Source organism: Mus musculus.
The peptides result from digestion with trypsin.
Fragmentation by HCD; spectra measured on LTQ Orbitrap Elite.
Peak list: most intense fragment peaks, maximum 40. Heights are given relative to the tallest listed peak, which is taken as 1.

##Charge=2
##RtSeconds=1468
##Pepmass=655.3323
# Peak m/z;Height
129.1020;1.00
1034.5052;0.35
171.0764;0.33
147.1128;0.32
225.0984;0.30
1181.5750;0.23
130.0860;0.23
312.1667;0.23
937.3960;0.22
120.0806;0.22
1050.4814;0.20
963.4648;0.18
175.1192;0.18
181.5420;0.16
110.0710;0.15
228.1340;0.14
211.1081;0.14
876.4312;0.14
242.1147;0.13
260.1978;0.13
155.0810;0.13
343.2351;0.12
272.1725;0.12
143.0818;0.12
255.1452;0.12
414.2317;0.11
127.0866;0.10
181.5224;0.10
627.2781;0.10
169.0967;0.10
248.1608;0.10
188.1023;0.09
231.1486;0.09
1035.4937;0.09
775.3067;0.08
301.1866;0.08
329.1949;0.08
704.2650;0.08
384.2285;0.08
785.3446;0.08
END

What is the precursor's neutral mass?
From (m/z − 1.00728) × 2 we get 1308.650 Da.

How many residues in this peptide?
Residues: 12.

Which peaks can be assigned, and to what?
mz,ion
147.1128,y1
260.1978,y2
876.4312,y8
963.4648,y9
1034.5052,y10
1181.5750,y11
937.3960,b9
1050.4814,b10
129.1020,y1-H2O
130.0860,y1-NH3
329.1949,b3-H2O
120.0806,immonium F

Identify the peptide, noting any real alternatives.
KFASGGC[Carbamidomethyl]DNLIK [0.99]

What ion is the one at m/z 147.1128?
Ion y1 is the peak at m/z 147.1128: the last residue (K), charge 1+.

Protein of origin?
Protein SEC13 homolog (Sec13, Q9D1M0), residues 181 to 192.

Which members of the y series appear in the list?
y1, y2, y8, y9, y10 and y11.

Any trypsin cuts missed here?
Missed cleavages: 1; C-terminal to K1.